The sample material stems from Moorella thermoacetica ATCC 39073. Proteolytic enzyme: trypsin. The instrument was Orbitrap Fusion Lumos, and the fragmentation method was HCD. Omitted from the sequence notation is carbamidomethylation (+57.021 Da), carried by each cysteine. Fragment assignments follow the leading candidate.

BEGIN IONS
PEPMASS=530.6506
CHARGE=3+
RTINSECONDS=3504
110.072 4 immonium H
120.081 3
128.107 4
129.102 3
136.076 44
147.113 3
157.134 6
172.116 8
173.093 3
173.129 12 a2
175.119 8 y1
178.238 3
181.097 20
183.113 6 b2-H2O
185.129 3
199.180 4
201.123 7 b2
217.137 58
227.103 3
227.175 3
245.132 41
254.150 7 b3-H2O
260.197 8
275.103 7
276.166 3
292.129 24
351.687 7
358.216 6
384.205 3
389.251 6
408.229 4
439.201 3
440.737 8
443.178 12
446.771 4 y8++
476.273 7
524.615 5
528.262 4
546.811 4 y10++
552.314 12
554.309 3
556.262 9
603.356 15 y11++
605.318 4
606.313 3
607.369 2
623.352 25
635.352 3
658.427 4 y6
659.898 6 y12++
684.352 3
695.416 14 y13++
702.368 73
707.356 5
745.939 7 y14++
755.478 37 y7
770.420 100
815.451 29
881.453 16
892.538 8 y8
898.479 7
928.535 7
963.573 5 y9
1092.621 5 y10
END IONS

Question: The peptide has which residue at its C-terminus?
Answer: R = arginine.

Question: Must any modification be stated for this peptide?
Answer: No, none to report.

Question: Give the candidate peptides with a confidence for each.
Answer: VTAILEAHPGITVIR
Match confidence: almost certain, 98%
Probable co-eluting peptide: MLLPETDLK (2+, m/z 530.29): y1 147.113, b2 245.132, y2 260.197, b3 358.216, y4 476.273, y5 605.318, y6 702.368, y7 815.451, y8 928.535